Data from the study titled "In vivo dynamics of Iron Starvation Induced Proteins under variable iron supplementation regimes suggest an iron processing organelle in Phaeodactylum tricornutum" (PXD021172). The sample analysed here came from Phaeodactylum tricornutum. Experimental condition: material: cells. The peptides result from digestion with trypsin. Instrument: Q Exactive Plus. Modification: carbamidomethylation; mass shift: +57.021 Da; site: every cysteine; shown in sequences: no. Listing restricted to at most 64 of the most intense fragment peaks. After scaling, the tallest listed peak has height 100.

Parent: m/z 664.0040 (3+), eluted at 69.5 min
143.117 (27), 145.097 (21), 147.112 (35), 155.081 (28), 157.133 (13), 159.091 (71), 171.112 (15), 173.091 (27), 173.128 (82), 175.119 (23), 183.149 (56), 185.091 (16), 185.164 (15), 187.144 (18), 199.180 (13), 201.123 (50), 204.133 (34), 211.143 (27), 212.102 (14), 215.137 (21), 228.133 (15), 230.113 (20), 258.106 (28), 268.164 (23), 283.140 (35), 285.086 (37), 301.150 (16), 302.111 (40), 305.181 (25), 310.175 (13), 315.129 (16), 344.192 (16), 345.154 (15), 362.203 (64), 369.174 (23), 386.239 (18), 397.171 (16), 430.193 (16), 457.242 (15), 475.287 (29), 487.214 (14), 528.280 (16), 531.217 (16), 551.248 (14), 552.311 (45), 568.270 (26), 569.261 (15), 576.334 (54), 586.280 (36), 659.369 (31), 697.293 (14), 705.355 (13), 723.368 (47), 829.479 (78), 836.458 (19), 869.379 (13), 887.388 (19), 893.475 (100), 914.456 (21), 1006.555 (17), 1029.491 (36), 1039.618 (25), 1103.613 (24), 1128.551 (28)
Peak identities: {"y1 +K": 147.11, "y2 +G": 204.13, "y3 +T": 305.18, "y4 +G": 362.20, "y5 +L": 475.29, "y6 +T": 576.33, "y7 +M[Oxidation]": 723.37, "y8 +L": 836.46, "y9 +G": 893.48, "y10 +L": 1006.56, "y11 +P": 1103.61, "y11(2+)": 552.31, "b2 +AT": 173.09, "b3 +Q": 301.15, "b4 +E": 430.19, "b5 +G": 487.21, "b6 +V": 586.28, "b8 +WD": 887.39, "y4-H2O": 344.19, "y7-CH4SO": 659.37, "y7-H2O": 705.36, "y9-CH4SO": 829.48, "y11-CH4SO": 1039.62, "b2-H2O": 155.08, "b3-H2O": 283.14, "b6-H2O": 568.27, "b6-NH3": 569.26, "b8-H2O": 869.38, "a2": 145.10, "LG-CO internal": 143.12, "LG internal": 171.11, "PL-CO internal": 183.15, "TL-CO internal": 187.14, "PL internal": 211.14, "TQ-H2O internal": 212.10, "TL internal": 215.14, "TQ internal": 230.11, "QE internal": 258.11, "PLG internal": 268.16, "WD internal": 302.11, "QEG internal": 315.13, "PLGLM[Oxidation] internal": 528.28, "imm(W)": 159.09}
First choice: ATQEGVWDPLGLM[Oxidation]TLGTGK
Assignment confidence: 0.99
Modified residues: oxidation on M13
Explained intensity: 73%
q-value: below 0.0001
Source protein: Uncharacterized protein (PTTT1_LOCUS40178, A0A8J9TA90)
Species: Phaeodactylum tricornutum
Neutral mass: 1988.990 Da
Order not shown by the fragments: A1-T2, W7-D8